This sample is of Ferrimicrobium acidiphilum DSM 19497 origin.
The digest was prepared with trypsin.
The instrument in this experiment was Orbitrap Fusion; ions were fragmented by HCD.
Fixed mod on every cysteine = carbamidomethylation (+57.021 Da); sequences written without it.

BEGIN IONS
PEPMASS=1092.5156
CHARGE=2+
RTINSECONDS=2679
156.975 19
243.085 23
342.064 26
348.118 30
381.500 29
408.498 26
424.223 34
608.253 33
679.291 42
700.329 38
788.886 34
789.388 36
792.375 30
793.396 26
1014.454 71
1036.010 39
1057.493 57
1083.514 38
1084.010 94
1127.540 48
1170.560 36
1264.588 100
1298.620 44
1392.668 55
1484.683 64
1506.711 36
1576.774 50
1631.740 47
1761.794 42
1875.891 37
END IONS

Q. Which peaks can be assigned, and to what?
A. 424.223 y3 +NYK, 700.329 y5 +FE, 1014.454 y8 +QAD, 1127.540 y9 +L, 1264.588 y10 +H, 1392.668 y11 +Q, 1576.774 y13 +AL, 788.886 y13²⁺, 608.253 b5, 679.291 b6 +A, 792.375 b7 +L, 1057.493 b9 +QH, 1170.560 b10 +L, 1298.620 b11 +Q, 1484.683 b13 +AD, 1631.740 b14 +F, 348.118 b3-H2O, 1083.514 precursor-H2O²⁺, 1084.010 precursor-NH3²⁺, 789.388 y13²⁺ iso1

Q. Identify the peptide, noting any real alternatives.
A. DSYLEALQHLQADFENYK
Assignment confidence: 99%

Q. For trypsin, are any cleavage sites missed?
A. No, none.

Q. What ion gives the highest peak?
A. m/z 1264.588 is y10: the last 10 residues (HLQADFENYK), charge 1+.

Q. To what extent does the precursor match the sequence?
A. Using the theoretical m/z of 1092.5158, one obtains an error of -0.2 ppm.